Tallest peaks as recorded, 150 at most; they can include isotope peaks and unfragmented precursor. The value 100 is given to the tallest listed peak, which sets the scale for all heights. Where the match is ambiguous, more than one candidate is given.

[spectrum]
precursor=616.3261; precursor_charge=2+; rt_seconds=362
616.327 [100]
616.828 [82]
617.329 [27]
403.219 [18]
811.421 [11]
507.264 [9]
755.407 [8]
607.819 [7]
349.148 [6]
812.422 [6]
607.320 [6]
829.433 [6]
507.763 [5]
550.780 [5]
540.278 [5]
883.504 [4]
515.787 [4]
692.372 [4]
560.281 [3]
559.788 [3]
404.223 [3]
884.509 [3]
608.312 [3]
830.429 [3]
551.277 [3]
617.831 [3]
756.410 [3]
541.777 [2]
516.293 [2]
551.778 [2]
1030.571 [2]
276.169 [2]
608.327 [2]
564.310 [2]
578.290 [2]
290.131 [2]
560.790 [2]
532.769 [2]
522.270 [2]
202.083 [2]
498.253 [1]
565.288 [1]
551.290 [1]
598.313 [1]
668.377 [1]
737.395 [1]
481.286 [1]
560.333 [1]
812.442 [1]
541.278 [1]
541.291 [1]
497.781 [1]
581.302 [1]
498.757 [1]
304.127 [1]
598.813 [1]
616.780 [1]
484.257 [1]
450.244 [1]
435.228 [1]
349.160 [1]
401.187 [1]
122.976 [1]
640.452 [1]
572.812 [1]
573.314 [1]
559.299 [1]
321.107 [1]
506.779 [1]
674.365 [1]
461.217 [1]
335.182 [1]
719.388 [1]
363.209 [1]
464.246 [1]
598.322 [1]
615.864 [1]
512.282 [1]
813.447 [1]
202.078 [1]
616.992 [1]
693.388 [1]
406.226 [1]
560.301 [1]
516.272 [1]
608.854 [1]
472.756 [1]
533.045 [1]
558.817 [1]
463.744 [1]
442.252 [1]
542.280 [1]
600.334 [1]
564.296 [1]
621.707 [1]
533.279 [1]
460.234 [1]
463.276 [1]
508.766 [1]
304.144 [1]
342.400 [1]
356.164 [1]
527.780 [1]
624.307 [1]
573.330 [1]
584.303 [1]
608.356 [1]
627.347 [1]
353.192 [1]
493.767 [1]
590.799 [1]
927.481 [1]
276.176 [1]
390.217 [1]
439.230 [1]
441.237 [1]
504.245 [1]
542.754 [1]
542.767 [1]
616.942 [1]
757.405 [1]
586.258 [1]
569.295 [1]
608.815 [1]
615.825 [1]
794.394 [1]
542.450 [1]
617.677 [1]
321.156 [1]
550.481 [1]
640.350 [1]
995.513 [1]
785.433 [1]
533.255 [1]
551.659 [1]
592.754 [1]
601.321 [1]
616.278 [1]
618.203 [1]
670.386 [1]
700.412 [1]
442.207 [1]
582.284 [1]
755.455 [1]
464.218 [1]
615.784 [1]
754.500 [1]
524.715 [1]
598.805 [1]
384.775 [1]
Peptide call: SNFKSKHPSSI (99%)
Mods: none | Formula: C54H86N16O17 | Calculated monoisotopic mass: 1230.6357 Da | Backbone bonds with an ion: 10 of 10 | Protein match: Seminal vesicle secretory protein 5 (Svs5, P30933) | Organism: Mus musculus | Measured neutral mass: 1230.638 Da | Residues whose order the peaks leave open: none
Assignments:
| m/z | ion |
|---|---|
| 616.327 | parent^2 |
| 616.828 | parent^2 isotope |
| 617.329 | parent^2 2nd isotope |
| 403.219 | y4 |
| 811.421 | b7-18 |
| 507.264 | b9^2 |
| 755.407 | y7 |
| 607.819 | parent-17^2 |
| 349.148 | b3 |
| 812.422 | b7-18 isotope |
| 607.320 | parent-18^2 |
| 829.433 | b7 |
| 507.763 | b9^2 isotope |
| 550.780 | b10^2 |
| 540.278 | y5 |
| 883.504 | y8 |
| 515.787 | y9^2 |
| 692.372 | b6 |
| 404.223 | y4 isotope |
| 884.509 | y8 isotope |
| 830.429 | b7 isotope |
| 551.277 | b10^2 isotope |
| 617.831 | parent^2 3rd isotope |
| 756.410 | y7 isotope |
| 541.777 | b10-18^2 |
| 516.293 | y9^2 isotope |
| 551.778 | b10^2 2nd isotope |
| 1030.571 | y9 |
| 276.169 | int. FK |
| 522.270 | y5-18 |
| 202.083 | b2 |
| 498.253 | b9-18^2 |
| 668.377 | y6 |
| 737.395 | y7-18 |
| 481.286 | int. KSKH |
| 541.278 | y5 isotope |
| 498.757 | b9-18^2 isotope |
| 450.244 | int. SKHP |
| 572.812 | y10^2 |
| 573.314 | y10^2 isotope |
| 506.779 | y9-18^2 |
| 674.365 | b6-18 |
| 335.182 | int. SKH-18 |
| 464.246 | b8^2 isotope |
| 463.744 | b8^2 |
| 442.252 | y8^2 |
| 542.280 | b10-18^2 isotope |
| 564.296 | y10-17^2 |
| 353.192 | int. SKH |
| 390.217 | int. NFK |
| 321.156 | a3 |
| 995.513 | b9-18 |

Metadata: Material from Mus musculus was analysed. Conditions of this sample: material: muscle; extract: endogenous peptide extract. Measurement was carried out with no protease digestion. Which instrument? timsTOF HT.